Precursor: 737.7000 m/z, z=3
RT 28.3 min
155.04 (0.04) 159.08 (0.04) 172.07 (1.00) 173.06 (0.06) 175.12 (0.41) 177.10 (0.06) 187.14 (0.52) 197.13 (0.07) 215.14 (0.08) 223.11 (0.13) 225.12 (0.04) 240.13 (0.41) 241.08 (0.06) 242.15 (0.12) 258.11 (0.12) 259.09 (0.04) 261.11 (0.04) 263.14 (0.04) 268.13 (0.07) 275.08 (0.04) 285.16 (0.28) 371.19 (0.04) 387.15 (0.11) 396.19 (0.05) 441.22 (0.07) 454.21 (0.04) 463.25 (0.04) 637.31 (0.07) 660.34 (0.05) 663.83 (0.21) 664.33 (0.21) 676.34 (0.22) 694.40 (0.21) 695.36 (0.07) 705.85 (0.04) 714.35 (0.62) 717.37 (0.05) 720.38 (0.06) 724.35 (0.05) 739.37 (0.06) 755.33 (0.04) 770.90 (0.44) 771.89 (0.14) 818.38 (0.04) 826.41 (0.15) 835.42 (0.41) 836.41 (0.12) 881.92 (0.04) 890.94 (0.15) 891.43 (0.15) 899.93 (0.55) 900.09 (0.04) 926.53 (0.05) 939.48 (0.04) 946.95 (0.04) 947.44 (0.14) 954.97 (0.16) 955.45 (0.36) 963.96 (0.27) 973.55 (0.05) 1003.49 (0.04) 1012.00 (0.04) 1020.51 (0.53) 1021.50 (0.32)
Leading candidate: (+43.01)-QIQEEITGNTEALSGRHER, 99%
Chemical formula: C89H147N31O35
Backbone bonds with an ion: 11 of 18
Protein match: Alpha-parvin (PARVA, Q9NVD7)
Location: 229-247
Organism: Homo sapiens
Measured neutral mass: 2210.078 Da
Stretches of unproven order: G8-E11, A12-L13, S14-R16, H17-E18
Ion assignments:
155.04 (0.04)[?] 159.08 (0.04)[int TG] 172.07 (1.00)[b1] 173.06 (0.06)[?] 175.12 (0.41)[y1] 177.10 (0.06)[?] 187.14 (0.52)[int IT-CO] 197.13 (0.07)[int IT-H2O] 215.14 (0.08)[int IT] 223.11 (0.13)[?] 225.12 (0.04)[?] 240.13 (0.41)[?] 241.08 (0.06)[int EE-H2O] 242.15 (0.12)[int IQ] 258.11 (0.12)[int QE] 259.09 (0.04)[int EE] 261.11 (0.04)[?] 263.14 (0.04)[?] 268.13 (0.07)[b2-NH3] 275.08 (0.04)[?] 285.16 (0.28)[b2] 371.19 (0.04)[y6^2] 387.15 (0.11)[int QEE] 396.19 (0.05)[b3-NH3] 441.22 (0.07)[y3] 454.21 (0.04)[?] 463.25 (0.04)[y8^2] 637.31 (0.07)[y5-NH3] 660.34 (0.05)[?] 663.83 (0.21)[y12^2] 664.33 (0.21)[y12^2+i] 676.34 (0.22)[?] 694.40 (0.21)[?] 695.36 (0.07)[?] 705.85 (0.04)[y13-NH3^2] 714.35 (0.62)[y13^2] 717.37 (0.05)[?] 720.38 (0.06)[?] 724.35 (0.05)[y6-NH3] 739.37 (0.06)[?] 755.33 (0.04)[?] 770.90 (0.44)[y14^2] 771.89 (0.14)[?] 818.38 (0.04)[?] 826.41 (0.15)[y15-H2O^2] 835.42 (0.41)[y15^2] 836.41 (0.12)[?] 881.92 (0.04)[?] 890.94 (0.15)[y16-H2O^2] 891.43 (0.15)[y16-NH3^2] 899.93 (0.55)[y16^2] 900.09 (0.04)[?] 926.53 (0.05)[?] 939.48 (0.04)[?] 946.95 (0.04)[?] 947.44 (0.14)[?] 954.97 (0.16)[y17-H2O^2] 955.45 (0.36)[y17-NH3^2] 963.96 (0.27)[y17^2] 973.55 (0.05)[?] 1003.49 (0.04)[?] 1012.00 (0.04)[y18-NH3^2] 1020.51 (0.53)[y18^2] 1021.50 (0.32)[?]

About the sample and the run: This one is from Homo sapiens. Sample details: material: lung tissue; clinical group: adjacent non-tumor lung; method: label-free LC-MS/MS, Q Exactive, basic reversed-phase fractionation; fraction: bRPLC fraction 08. The sample was digested using trypsin. Fragmented using HCD.